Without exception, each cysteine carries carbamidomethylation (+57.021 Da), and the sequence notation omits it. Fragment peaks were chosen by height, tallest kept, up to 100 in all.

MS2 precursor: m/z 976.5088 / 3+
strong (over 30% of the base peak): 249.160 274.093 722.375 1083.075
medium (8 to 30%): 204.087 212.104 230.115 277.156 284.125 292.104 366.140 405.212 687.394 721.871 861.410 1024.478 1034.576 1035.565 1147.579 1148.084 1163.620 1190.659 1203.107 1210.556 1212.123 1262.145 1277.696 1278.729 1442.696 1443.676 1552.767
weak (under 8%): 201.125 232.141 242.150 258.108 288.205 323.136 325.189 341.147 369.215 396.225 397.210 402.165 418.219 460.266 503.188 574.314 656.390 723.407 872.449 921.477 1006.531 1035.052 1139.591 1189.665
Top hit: YIQTQEPGGLAVIDWEEWRPVWVR, 0.90
PTMs: none | Calculated monoisotopic mass: 2926.4766 Da | Precursor mass error: +9.5 ppm | Cleavages seen: 7 of 23 | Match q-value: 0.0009 | Observed mass: 2926.505 Da | Residues the ladder does not order: Y1-I2, T4-Q5, P7-D14, W15-R19, P20-V21, W22-R24
Peaks accounted for:
1083.075 y18++
249.160 a2+
722.375 y10++ isotope
1262.145 y21++
721.871 y10++
212.104 internal PGG
1203.107 y20-NH3++
405.212 b3+
277.156 b2+
284.125 internal EPG
1147.579 y19++
242.150 internal GLA
396.225 internal PGGLA
656.390 y5+
325.189 internal PGGL
460.266 y3+
341.147 internal EPGG

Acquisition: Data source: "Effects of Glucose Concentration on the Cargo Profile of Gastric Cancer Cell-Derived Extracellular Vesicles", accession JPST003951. Material from Mus musculus was analysed. Conditions of this sample: strain: GAN-KP gastric cancer cells; material: extracellular vesicles from conditioned medium. Enzymatic digestion was performed using trypsin. The experiment used Q Exactive as its mass spectrometer.